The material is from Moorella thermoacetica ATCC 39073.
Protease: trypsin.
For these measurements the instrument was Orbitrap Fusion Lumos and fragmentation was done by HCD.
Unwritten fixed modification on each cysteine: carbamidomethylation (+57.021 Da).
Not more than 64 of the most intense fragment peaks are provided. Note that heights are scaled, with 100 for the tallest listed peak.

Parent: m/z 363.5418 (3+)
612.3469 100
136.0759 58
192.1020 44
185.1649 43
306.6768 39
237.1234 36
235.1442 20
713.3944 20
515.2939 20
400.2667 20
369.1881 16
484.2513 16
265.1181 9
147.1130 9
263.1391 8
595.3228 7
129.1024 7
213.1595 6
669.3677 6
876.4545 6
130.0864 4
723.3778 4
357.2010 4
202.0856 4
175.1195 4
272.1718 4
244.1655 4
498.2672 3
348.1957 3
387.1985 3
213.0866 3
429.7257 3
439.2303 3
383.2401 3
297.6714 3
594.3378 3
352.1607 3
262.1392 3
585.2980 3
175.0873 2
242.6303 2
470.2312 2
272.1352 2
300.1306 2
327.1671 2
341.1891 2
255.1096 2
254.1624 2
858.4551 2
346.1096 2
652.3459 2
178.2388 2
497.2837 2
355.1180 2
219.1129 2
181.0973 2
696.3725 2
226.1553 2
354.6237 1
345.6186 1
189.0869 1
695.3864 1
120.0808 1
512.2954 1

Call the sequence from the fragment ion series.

The neutral mass of the precursor (m/z 363.5418, 3+) is 1087.604 Da.

y ions: C-terminus first, starting mass water plus a proton (19.018):
y1 147.1130: +128.0952 = K
y2 244.1655: +97.0525 = P
y3 400.2667: +156.1012 = R
y4 515.2939: +115.0272 = D
y5 612.3469: +97.0530 = P
y6 713.3944: +101.0475 = T
y7 876.4545: +163.0601 = Y
Between the last y ion and the whole peptide (MH+): 212.16 = a gap consistent with L/I + V

These singly charged ions give only part of the sequence: <212.16>YTPDRPK.

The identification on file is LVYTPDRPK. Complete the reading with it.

212.16: LV, 212.152 by calculation
Its calculated mass is 1087.603 Da, and the precursor gives 1087.604.

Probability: 99%
Assignments: 129.1024 (y1-H2O), 130.0864 (y1-NH3), 136.0759 (Imm-Y), 147.1130 (y1), 185.1649 (a2), 213.0866 (int(PD)), 213.1595 (b2), 226.1553 (y2-H2O), 235.1442 (int(VY-CO)), 237.1234 (int(YT-CO)), 244.1655 (y2), 254.1624 (int(RP)), 263.1391 (int(VY)), 265.1181 (int(YT)), 272.1352 (int(DR)), 297.6714 (y5-H2O++), 306.6768 (y5++), 348.1957 (y6-H2O++), 357.2010 (y6++), 369.1881 (int(PDR)), 383.2401 (y3-NH3), 400.2667 (y3), 429.7257 (y7-H2O++), 497.2837 (y4-H2O), 498.2672 (y4-NH3), 515.2939 (y4), 594.3378 (y5-H2O), 595.3228 (y5-NH3), 612.3469 (y5), 695.3864 (y6-H2O), 696.3725 (y6-NH3), 713.3944 (y6), 858.4551 (y7-H2O), 876.4545 (y7)